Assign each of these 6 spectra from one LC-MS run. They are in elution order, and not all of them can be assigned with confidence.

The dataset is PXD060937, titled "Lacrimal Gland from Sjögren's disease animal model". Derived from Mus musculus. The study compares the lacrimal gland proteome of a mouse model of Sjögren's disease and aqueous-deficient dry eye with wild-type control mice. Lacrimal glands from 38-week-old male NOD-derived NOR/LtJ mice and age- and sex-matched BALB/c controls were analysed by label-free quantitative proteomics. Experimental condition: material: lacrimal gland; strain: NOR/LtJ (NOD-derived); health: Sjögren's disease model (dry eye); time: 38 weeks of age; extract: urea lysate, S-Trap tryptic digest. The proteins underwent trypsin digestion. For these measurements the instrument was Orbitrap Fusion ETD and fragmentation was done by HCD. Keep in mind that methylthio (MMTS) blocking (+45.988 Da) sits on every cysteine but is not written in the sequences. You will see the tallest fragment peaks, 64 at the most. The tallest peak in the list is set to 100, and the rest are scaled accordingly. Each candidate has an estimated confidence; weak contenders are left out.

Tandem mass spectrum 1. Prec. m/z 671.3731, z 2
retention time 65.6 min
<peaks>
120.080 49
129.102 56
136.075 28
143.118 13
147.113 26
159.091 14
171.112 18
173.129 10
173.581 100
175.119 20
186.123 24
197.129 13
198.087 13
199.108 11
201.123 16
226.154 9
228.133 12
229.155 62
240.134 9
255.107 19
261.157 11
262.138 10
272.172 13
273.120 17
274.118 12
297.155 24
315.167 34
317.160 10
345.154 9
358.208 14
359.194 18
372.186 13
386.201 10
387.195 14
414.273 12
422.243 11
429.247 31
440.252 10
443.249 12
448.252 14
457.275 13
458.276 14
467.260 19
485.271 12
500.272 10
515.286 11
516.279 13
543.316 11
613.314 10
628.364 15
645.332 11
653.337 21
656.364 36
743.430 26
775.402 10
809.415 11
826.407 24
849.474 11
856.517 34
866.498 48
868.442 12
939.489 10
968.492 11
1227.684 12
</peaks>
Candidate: FGSAIPIPSLPDK
How sure: 90%
Elemental formula: C63H100N14O18; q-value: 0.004; Precursor neutral mass: 1340.732 Da; Residues the ladder does not order: F1-I5, P6-I7, P8-L10
Fragment annotation:
ion	m/z
y1-H2O+	129.102
immonium F	120.080
y8+	866.498
y6+	656.364
y1+	147.113
y3+	359.194
b3-H2O+	274.118
y8-NH3+	849.474
y2+	262.138
b4-H2O+	345.154
Likely also present: LGGSAVISLEGKPL (2+), giving b2+ 171.112, b3+ 228.133, y2+ 229.155, b4+ 315.167, b5+ 386.201, y4+ 414.273, b6+ 485.271, y5+ 543.316, y7+ 743.430, y8+ 856.517

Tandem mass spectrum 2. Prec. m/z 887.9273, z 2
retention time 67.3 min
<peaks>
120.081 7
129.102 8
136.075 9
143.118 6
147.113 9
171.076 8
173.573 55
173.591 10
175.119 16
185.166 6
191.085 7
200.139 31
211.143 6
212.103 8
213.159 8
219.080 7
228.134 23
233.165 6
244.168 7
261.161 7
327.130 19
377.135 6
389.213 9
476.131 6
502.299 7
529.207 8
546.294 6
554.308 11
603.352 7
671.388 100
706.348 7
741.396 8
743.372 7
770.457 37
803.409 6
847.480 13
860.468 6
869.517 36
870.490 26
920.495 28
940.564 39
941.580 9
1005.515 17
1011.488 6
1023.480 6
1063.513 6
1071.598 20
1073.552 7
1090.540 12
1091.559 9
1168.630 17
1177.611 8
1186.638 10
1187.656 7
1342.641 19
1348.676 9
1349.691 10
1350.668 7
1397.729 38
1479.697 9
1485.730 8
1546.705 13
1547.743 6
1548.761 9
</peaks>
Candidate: no peptide assigned
Precursor neutral mass: 1773.840 Da
Several fragments fit a peptide of similar m/z: NICPNDMAVVPITANR (2+), giving y1+ 175.119, b2+ 228.134, y6+ 671.388, y7+ 770.457, y8+ 869.517, y10+ 1071.598, y13+ 1397.729

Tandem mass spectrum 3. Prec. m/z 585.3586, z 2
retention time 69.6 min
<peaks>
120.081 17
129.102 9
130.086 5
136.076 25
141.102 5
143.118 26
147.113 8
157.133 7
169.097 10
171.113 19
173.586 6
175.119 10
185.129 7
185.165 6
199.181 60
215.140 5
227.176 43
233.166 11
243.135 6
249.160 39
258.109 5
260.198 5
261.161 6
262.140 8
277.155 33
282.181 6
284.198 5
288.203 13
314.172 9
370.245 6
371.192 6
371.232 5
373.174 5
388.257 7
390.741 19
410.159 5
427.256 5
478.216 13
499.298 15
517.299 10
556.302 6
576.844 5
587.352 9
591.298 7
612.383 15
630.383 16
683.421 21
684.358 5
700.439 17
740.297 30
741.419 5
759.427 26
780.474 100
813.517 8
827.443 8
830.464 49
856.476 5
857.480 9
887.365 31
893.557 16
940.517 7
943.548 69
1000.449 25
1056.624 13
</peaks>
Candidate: none found
Precursor neutral mass: 1168.703 Da
Several fragments fit a peptide of similar m/z: AVLFCLSEDK (2+), giving y1+ 147.113, b2+ 171.113, y2+ 262.140, b3+ 284.198, y4+ 478.216, y5+ 591.298, y6+ 740.297, y7+ 887.365, y8+ 1000.449

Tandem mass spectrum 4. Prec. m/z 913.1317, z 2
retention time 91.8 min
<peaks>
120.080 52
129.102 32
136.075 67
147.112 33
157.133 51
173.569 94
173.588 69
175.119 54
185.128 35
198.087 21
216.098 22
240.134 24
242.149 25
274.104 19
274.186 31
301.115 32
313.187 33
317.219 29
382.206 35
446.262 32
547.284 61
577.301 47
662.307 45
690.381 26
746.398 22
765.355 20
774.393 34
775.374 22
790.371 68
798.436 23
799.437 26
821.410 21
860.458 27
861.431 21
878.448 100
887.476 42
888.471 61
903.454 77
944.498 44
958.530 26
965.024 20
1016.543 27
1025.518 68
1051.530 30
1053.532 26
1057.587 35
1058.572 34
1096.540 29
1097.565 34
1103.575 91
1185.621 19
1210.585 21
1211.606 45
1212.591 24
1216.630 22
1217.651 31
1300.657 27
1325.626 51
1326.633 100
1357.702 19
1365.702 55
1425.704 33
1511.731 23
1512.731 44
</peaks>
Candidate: unassigned
Precursor neutral mass: 1824.249 Da
Several fragments fit a peptide of similar m/z: ALQSVDNAFGMLMEGLK (2+), giving y1+ 147.112, b2+ 185.128, b3+ 313.187, y3+ 317.219, y4+ 446.262, y5+ 577.301, y6+ 690.381, y8+ 878.448, y9+ 1025.518, y12+ 1325.626, y14+ 1511.731

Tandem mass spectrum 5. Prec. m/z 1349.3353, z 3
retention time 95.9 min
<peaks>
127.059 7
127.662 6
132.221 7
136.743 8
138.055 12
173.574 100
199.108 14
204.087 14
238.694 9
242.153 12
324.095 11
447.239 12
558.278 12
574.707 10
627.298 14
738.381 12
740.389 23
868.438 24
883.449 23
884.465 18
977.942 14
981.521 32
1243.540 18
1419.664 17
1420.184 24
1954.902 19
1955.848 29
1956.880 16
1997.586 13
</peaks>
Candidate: unidentified
Precursor neutral mass: 4044.984 Da

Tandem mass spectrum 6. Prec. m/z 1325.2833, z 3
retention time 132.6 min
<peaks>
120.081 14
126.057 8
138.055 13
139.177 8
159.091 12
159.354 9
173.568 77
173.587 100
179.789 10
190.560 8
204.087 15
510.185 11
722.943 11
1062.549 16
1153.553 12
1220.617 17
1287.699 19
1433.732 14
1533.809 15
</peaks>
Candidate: no confident match
Precursor neutral mass: 3972.828 Da